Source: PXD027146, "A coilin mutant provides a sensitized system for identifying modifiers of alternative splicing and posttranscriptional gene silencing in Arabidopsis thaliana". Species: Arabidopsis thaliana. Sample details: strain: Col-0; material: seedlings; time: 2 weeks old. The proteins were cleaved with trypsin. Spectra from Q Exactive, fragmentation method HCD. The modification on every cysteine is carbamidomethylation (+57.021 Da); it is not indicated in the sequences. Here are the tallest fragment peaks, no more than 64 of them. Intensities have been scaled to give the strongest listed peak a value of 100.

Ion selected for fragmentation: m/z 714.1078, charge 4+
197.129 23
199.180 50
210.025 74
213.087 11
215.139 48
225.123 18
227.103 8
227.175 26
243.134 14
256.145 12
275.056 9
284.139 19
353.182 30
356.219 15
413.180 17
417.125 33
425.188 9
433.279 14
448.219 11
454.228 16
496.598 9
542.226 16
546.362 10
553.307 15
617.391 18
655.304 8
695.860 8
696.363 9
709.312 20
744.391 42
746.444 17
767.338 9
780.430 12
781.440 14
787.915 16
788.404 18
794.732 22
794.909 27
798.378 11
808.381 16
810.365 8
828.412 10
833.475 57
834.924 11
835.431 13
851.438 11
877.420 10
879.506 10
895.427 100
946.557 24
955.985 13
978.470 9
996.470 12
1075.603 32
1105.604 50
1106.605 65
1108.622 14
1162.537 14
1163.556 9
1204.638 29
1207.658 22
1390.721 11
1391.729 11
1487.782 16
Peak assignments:
215.139 a2
225.123 b2-H2O
243.134 b2
353.182 b3-H2O
413.180 internal-PWE
433.279 y4
454.228 b4-H2O
496.598 y13^3
542.226 internal-PWEE
546.362 y5
617.391 y6
655.304 internal-PWEEL
695.860 y12^2
696.363 y12^2+i
744.391 y13^2
746.444 y7
787.915 y14^2
794.732 y22^3
828.412 y23^3
833.475 y8
946.557 y9
1075.603 y10
1162.537 b11-H2O
1204.638 y11
1390.721 y12
1391.729 y12+i
1487.782 y13
What it could be:
1. ELQTPAKEN[-17.0265]GEVSPWEELSEALSAKK (prob. 0.65)